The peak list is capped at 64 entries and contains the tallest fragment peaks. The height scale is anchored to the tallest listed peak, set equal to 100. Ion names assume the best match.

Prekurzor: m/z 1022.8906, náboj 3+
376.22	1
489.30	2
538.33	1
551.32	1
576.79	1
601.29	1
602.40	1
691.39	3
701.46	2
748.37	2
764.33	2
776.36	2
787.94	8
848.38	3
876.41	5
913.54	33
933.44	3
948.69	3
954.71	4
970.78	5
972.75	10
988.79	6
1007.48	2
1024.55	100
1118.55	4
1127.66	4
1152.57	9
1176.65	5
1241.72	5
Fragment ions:
| m/z | ion |
|---|---|
| 376.22 | y4 |
| 489.30 | y5 |
| 576.79 | b9^2 |
| 602.40 | y6 |
| 701.46 | y7 |
| 764.33 | b6 |
| 787.94 | y15^2 |
| 913.54 | y9 |
| 1007.48 | b8-NH3 |
| 1127.66 | y11 |
| 1152.57 | b9 |
| 1241.72 | y12 |
Peptide call: YLKDDELFQLLNVAYNTIPDVLLATGK [good]
Mods: none; Molecular formula: C142H224N32O43; Precursor mass error: +5.7 ppm; Matched intensity: 31%; Cleavages seen: 10 of 26; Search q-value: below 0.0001; Taxon: Toxoplasma gondii; Precursor neutral mass: 3065.650 Da

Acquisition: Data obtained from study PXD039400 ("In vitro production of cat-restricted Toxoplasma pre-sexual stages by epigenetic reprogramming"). The study's record names Homo sapiens and Toxoplasma gondii RH. Recorded for this sample: strain: RH AP2XII-1 mAID / AP2XI-2 mAID; material: infected human foreskin fibroblast cells; genotype: AP2XII-1 and AP2XI-2 conditional double knockdown (auxin-inducible degron); treatment: indole-3-acetic acid (AP2 depletion); time: 48 h; medium: DMEM with 10% fetal bovine serum. Digest: trypsin. Tandem mass spectra were obtained on Q Exactive HF.